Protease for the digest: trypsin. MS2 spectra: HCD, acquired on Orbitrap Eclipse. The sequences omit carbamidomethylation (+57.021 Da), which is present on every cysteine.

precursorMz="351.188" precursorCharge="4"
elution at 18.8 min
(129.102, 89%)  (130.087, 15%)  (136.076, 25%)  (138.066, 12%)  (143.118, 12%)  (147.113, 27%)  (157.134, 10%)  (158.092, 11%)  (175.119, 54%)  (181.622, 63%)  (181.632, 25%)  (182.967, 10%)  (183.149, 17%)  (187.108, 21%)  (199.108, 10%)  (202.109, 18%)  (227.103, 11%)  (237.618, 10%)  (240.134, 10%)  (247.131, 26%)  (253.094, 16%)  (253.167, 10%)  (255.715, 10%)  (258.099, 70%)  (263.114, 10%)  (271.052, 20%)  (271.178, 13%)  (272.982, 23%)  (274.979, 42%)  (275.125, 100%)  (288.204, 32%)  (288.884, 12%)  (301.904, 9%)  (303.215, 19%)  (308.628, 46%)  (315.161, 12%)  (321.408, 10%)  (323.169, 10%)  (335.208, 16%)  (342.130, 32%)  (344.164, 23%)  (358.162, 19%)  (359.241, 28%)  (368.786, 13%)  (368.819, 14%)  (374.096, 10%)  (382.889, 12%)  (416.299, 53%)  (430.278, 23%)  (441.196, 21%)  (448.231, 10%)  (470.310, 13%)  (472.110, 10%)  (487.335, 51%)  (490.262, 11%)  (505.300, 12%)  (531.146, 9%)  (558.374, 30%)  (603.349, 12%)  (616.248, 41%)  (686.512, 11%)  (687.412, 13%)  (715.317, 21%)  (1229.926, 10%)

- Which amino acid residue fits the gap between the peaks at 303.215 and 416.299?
  A gap of 113.084 fits leucine or isoleucine (L/I), residue mass 113.084.

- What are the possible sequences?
  #1 HHPEDVEAALRK, 0.99

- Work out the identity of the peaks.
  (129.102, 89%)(y_1-H2O+)  (130.087, 15%)(y_1-NH3+)  (136.076, 25%)(?)  (138.066, 12%)(b_2++)  (143.118, 12%)(?)  (147.113, 27%)(y_1+)  (157.134, 10%)(?)  (158.092, 11%)(?)  (175.119, 54%)(?)  (181.622, 63%)(?)  (181.632, 25%)(?)  (182.967, 10%)(?)  (183.149, 17%)(?)  (187.108, 21%)(?)  (199.108, 10%)(?)  (202.109, 18%)(?)  (227.103, 11%)(?)  (237.618, 10%)(?)  (240.134, 10%)(?)  (247.131, 26%)(a_2+)  (253.094, 16%)(?)  (253.167, 10%)(?)  (255.715, 10%)(?)  (258.099, 70%)(?)  (263.114, 10%)(?)  (271.052, 20%)(?)  (271.178, 13%)(y_5-NH3++)  (272.982, 23%)(?)  (274.979, 42%)(?)  (275.125, 100%)(b_2+)  (288.204, 32%)(?)  (288.884, 12%)(?)  (301.904, 9%)(?)  (303.215, 19%)(y_2+)  (308.628, 46%)(b_5++)  (315.161, 12%)(?)  (321.408, 10%)(?)  (323.169, 10%)(?)  (335.208, 16%)(y_6-H2O++)  (342.130, 32%)(internal-PED)  (344.164, 23%)(?)  (358.162, 19%)(b_6++)  (359.241, 28%)(?)  (368.786, 13%)(?)  (368.819, 14%)(?)  (374.096, 10%)(?)  (382.889, 12%)(?)  (416.299, 53%)(y_3+)  (430.278, 23%)(?)  (441.196, 21%)(internal-PEDV)  (448.231, 10%)(?)  (470.310, 13%)(y_4-NH3+)  (472.110, 10%)(?)  (487.335, 51%)(y_4+)  (490.262, 11%)(?)  (505.300, 12%)(?)  (531.146, 9%)(?)  (558.374, 30%)(y_5+)  (603.349, 12%)(?)  (616.248, 41%)(b_5+)  (686.512, 11%)(?)  (687.412, 13%)(y_6+)  (715.317, 21%)(b_6+)  (1229.926, 10%)(?)

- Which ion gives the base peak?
  m/z 275.125 represents b_2+, namely the first 2 residues (HH), charge 1+.

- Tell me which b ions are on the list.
  b2, b5 and b6.

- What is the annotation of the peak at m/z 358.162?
  m/z 358.162, ion b_6++, the first 6 residues (HHPEDV), charge 2+.

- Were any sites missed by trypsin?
  It contains 1, located after R11.